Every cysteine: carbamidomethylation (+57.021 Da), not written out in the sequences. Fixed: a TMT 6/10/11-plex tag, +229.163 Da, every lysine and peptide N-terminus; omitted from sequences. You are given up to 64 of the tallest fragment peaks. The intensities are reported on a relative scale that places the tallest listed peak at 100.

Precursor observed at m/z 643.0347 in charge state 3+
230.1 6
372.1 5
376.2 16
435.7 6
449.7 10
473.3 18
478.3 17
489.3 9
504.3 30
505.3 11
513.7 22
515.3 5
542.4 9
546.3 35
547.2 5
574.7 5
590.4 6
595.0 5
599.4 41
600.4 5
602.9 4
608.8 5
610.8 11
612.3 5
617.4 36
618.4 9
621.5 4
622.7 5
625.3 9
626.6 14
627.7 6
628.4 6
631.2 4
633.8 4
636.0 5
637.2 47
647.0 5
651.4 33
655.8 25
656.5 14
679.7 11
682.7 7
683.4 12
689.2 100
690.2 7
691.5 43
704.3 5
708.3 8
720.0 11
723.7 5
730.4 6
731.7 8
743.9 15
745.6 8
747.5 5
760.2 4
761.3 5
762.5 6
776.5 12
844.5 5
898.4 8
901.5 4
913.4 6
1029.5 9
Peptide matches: {"QAFQGHGAGNLAGLK": "near certain"}
Modified residues: only the fixed ones
Precursor error: -1.0 ppm
Share of listed intensity explained: 48%
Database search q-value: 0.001
Source protein: Amino acid transporter heavy chain SLC3A2 (SLC3A2, P08195)
Taxon: Homo sapiens
Residues whose order the peaks leave open: Q1-Q4
Marked peaks: 376.2 -> y(1)+, 449.7 -> b(6)++, 478.3 -> b(7)++, 489.3 -> y(2)+, 513.7 -> b(8)++, 515.3 -> y(9)++, 542.4 -> b(9)++, 546.3 -> y(3)+, 547.2 -> y(3)+ isotope, 599.4 -> b(10)++ or y(4)-H2O+, 612.3 -> y(11)++, 617.4 -> y(4)+, 618.4 -> y(4)+ isotope, 637.2 -> p-H2O+++, 655.8 -> b(11)++, 691.5 -> b(12)++, 704.3 -> b(4)+, 720.0 -> b(13)++, 730.4 -> y(5)+, 761.3 -> b(5)+, 776.5 -> b(14)++, 844.5 -> y(6)+, 898.4 -> b(6)+, 901.5 -> y(7)+, 1029.5 -> y(9)+

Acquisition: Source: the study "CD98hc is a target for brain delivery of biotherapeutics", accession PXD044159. The sample originates from Homo sapiens. The proteins had been digested by trypsin. Fragment spectra were generated by CID and measured on Orbitrap Fusion. The fragment scans are low resolution (about ±0.5 m/z).